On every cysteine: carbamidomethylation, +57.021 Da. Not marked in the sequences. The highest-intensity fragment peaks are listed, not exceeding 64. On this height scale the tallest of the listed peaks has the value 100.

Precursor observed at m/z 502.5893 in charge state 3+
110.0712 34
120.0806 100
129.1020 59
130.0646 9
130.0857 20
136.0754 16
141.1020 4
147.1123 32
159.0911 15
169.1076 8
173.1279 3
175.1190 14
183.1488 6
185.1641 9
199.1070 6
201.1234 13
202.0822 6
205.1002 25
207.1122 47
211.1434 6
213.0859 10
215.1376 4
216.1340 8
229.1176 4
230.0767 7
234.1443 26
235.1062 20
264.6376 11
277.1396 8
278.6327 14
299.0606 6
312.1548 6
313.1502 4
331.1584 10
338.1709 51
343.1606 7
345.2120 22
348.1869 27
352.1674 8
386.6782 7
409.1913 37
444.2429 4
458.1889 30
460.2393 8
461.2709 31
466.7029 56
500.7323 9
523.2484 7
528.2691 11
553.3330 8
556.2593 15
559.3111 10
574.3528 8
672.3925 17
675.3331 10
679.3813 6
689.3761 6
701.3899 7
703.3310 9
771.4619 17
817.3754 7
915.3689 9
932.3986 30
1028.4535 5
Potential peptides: {"HRDFFNN[+0.9840]IINSK": "98%"}
Mods: deamidation on N7
Chemical formula: C67H100N20O20
Matched intensity: 65%
Bond coverage: 9 of 11
Species: Mytilus edulis
Order not fixed by the main ion series: H1-D3
Peak identities: y1 +K (147.1123) | y2 +S (234.1443) | y3 +N (348.1869) | y4 +I (461.2709) | y5 +I (574.3528) | y6 +N[+0.9840] (689.3761) | b3 +HRD (409.1913) | b3^2 (205.1002) | b4 +F (556.2593) | b4^2 (278.6327) | b5 +F (703.3310) | b5^2 (352.1674) | b6 +N (817.3754) | b7 +N[+0.9840] (932.3986) | b7^2 (466.7029) | b8^2 +I (523.2484) | y1-18 (129.1020) | y1-17 (130.0857) | y2-18 (216.1340) | y3-17 (331.1584) | y4-17 (444.2429) | b2-17 (277.1396) | b5-18^2 (343.1606) | b7-17 (915.3689) | b7-17^2 (458.1889) | b8-17 (1028.4535) | a4 (528.2691) | a5 (675.3331) | internal N[+0.9840]I-28 (201.1234) | internal NS (202.0822) | internal N[+0.9840]I (229.1176) | internal NN[+0.9840] (230.0767) | imm H (110.0712) | imm F (120.0806)

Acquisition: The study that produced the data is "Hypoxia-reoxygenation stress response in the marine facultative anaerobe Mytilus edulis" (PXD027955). The origin of the sample is Mytilus edulis. The sample: material: digestive gland mitochondria; extract: phosphoprotein enrichment; treatment: normoxic control. The sample was digested using trypsin. The spectra were recorded on Q Exactive.